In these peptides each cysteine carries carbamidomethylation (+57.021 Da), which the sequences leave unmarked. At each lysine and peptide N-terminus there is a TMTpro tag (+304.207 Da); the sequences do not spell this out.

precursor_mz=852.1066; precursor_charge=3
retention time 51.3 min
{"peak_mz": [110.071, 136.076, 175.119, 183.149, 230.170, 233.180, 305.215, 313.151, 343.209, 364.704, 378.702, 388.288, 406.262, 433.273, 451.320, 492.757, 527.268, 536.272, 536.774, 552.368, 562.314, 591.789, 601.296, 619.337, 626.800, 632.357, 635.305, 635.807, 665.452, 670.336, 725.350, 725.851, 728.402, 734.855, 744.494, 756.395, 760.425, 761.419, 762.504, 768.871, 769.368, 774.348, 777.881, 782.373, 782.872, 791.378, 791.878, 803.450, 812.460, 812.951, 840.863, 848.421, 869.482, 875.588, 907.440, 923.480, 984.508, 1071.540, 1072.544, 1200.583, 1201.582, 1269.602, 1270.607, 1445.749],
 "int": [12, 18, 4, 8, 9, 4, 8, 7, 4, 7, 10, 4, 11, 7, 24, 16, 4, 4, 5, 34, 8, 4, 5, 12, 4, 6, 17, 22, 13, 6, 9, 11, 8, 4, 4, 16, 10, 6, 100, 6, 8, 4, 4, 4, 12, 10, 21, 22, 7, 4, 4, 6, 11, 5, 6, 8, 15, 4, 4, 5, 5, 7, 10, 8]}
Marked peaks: 762.504 y4, 552.368 y2, 451.320 y1, 635.807 b9-H3PO4++ 13C, 635.305 b9-H3PO4++, 756.395 b4, 492.757 b6++, 984.508 b6, 665.452 y3, 619.337 b3, 110.071 immonium H, 869.482 b5, 791.378 b12-H3PO4++, 1270.607 b9-H3PO4 13C, 378.702 b4++, 562.314 b2, 305.215 tag ion, 728.402 a4, 433.273 b1, 313.151 int(PTN), 1269.602 b9-H3PO4, 875.588 y5, 1201.582 b8 13C, 536.774 b7++ 13C, 1200.583 b8, 536.272 b7++, 527.268 b7-H2O++, 744.494 y4-H2O, 591.789 b8-H2O++, 1072.544 b7 13C, 1071.540 b7
Sequence: QEGHLDSES[Phospho]PTNIPLTK [very strong]
PTMs: phosphorylation on S9; Theoretical neutral mass: 2553.2973 Da; Precursor error: +0.3 ppm; Intensity explained: 62%; Cleavages seen: 13 of 16; Measured neutral mass: 2553.298 Da

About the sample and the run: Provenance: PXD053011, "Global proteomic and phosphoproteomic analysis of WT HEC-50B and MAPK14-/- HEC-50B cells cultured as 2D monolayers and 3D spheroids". The biological material was derived from Homo sapiens. The sample: strain: HEC-50B; material: cells; time: 12 days culture; extract: phosphopeptides (Fe-NTA enrichment); mixed conditions: wild type and MAPK14 knockout, 2D monolayer and 3D spheroid; fraction: 4. The peptides result from digestion with trypsin. Acquisition: HCD on Orbitrap Exploris 480.